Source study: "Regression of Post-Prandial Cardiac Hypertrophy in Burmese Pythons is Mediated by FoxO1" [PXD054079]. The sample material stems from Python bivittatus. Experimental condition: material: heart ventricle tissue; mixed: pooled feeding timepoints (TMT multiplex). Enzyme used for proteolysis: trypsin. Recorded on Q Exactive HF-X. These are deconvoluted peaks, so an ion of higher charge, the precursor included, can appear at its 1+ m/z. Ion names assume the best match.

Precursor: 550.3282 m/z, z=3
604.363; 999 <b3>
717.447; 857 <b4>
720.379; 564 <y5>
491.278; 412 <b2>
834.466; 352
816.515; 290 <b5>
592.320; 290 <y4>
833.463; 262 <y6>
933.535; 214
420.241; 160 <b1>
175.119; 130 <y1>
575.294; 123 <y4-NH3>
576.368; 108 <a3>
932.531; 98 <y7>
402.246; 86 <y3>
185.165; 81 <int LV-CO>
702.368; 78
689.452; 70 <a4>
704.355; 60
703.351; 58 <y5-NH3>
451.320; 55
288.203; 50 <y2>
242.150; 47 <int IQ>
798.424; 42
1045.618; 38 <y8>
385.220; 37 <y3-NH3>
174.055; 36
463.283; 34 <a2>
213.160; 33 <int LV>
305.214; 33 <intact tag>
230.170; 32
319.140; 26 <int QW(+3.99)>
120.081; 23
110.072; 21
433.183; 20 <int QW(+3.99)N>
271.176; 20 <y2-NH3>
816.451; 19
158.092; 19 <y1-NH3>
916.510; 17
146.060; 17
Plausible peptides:
1. (+304.21)-DALLVIQW(+3.99)NIR (fairly confident, 90%)
Modifications: a TMTpro tag on the N-terminus and oxidation to kynurenine on W8; Molecular formula: C69[13C]7H126N18[15N]2O20; Mass error: -0.3 ppm; Explained intensity: 84%; Bonds covered: 10 of 10; Neutral mass: 1647.963 Da